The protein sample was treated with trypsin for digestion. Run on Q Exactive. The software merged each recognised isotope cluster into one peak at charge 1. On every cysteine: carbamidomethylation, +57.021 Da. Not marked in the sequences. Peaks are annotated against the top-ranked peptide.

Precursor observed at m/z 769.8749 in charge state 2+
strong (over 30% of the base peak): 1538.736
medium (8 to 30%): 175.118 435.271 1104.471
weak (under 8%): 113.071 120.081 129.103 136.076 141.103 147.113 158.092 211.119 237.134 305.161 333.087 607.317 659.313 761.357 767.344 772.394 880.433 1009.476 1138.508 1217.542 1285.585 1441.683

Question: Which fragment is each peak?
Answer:
175.12,y1
435.27,y3
607.32,y5
767.34,y6
880.43,y7
1009.48,y8
1138.51,y9
1285.59,y10
1441.68,y11
659.31,b5
772.39,b6
1104.47,b9
1217.54,b10
158.09,y1-NH3
305.16,y2-NH3
237.13,b2-NH3
761.36,precursor-NH3^2
1538.74,precursor
333.09,internal CGD
120.08,immonium F

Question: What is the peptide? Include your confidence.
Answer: [+26.0157]-ARFEELCGDLFR
Certainty: probable, 85%

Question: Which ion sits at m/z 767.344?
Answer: That's y6 at m/z 767.344, in other words the last 6 residues (CGDLFR), charge 1+.

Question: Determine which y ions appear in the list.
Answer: y1, y3, y5, y6, y7, y8, y9, y10 and y11.